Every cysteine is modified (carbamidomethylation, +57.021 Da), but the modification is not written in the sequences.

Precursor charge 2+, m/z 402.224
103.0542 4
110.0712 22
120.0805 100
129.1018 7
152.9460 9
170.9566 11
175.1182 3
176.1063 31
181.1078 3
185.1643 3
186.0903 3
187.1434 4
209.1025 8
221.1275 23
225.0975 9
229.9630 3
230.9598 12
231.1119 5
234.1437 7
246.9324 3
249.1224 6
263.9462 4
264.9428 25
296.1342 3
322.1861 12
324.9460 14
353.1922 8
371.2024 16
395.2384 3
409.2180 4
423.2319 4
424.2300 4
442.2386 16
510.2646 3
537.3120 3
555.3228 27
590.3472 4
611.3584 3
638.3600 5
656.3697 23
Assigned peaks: 120.0805 immonium F, 555.3228 y5, 656.3697 y6, 221.1275 a2, 110.0712 immonium H, 371.2024 y3, 442.2386 y4, 322.1861 LAH internal, 225.0975 HS internal, 353.1922 y3-H2O, 209.1025 AH internal, 234.1437 y2, 129.1018 y1-H2O, 249.1224 b2, 638.3600 y6-H2O, 231.1119 b2-H2O, 424.2300 y4-H2O, 409.2180 LAHS internal, 423.2319 TLAH internal, 537.3120 y5-H2O, 296.1342 AHS internal, 181.1078 AH-CO internal
Best match: FTLAHSK
Assignment confidence: 99%
Other contenders: none found
Mods: none; Calculated monoisotopic mass: 802.4337 Da; Matched intensity: 69%; Bonds covered: 5 of 6; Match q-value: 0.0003; Protein: Pleckstrin homology domain-containing family O member 1 (PLEKHO1, Q53GL0); Organism: Homo sapiens; Neutral mass: 802.433 Da; Stretches of unproven order: S6-K7

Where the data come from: The material is from Homo sapiens. Conditions of this sample: strain: peripheral blood mononuclear cells; material: whole cell lysate; extract: affinity pull-down on immobilised UNC0965 (biotinylated UNC0638). Digestion protease: trypsin. Measured on Q Exactive. Peaks come from MaxQuant's processed lists, in which most multiply charged fragments are given as 1+.